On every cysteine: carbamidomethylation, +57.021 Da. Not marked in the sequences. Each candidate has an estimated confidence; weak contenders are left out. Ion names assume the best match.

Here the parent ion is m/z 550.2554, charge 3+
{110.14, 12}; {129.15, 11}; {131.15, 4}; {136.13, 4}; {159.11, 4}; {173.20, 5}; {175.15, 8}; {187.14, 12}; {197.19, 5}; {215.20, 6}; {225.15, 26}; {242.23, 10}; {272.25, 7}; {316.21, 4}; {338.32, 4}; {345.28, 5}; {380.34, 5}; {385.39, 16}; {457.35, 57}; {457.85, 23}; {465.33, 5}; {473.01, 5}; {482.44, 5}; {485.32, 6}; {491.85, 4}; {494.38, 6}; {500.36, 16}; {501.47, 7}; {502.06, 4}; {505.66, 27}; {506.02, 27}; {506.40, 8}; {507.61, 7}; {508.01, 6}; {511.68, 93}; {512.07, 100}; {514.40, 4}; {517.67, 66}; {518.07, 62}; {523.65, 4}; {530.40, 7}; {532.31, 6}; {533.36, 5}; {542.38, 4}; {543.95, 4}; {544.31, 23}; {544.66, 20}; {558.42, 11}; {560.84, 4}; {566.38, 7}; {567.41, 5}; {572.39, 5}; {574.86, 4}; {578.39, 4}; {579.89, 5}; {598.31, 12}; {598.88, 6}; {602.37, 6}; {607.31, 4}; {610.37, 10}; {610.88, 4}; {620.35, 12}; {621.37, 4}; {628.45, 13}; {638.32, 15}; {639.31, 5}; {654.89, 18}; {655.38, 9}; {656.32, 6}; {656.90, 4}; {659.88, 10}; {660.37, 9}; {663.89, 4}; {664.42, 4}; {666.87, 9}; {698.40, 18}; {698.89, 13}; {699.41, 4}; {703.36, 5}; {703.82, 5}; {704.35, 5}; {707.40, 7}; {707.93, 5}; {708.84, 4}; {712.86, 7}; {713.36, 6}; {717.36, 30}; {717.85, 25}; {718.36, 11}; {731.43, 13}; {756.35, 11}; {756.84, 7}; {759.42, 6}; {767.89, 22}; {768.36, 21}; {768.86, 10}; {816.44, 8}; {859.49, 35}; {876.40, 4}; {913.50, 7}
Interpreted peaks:
175.15: y1+ +R
272.25: y2+ +P
385.39: y3+ +I
500.36: y4+ +D
628.45: y5+ +K
759.42: y6+ +M
816.44: y7+ +G
913.50: y8+ +P
457.35: y8++
756.35: y14++
225.15: b2+ +HS
338.32: b3+ +L
511.68: b10++
610.37: y5-H2O+
638.32: b7-H3PO4+
197.19: a2+
517.67: precursor-H3PO4+++
544.66: precursor-H2O+++
110.14: imm. H
639.31: b7-H3PO4+ M+1
Leading candidate: HSLSGSS[Phospho]PGMKDIPR (confidence 0.55) / HSLS[Phospho]GSSPGMKDIPR (confidence 0.35) / HSLSGS[Phospho]SPGMKDIPR (confidence 0.10)
Positional isomers that this scan does not fully resolve.
Protein match: Serine/arginine repetitive matrix protein 2 (SRRM2, Q9UQ35); Location: 1457-1471; Species: Homo sapiens

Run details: The sample was obtained from Homo sapiens. The proteins underwent trypsin digestion. The fragmentation method was HCD, and the measurements were made on Orbitrap Fusion Lumos. Fragment tolerance: 0.5 m/z.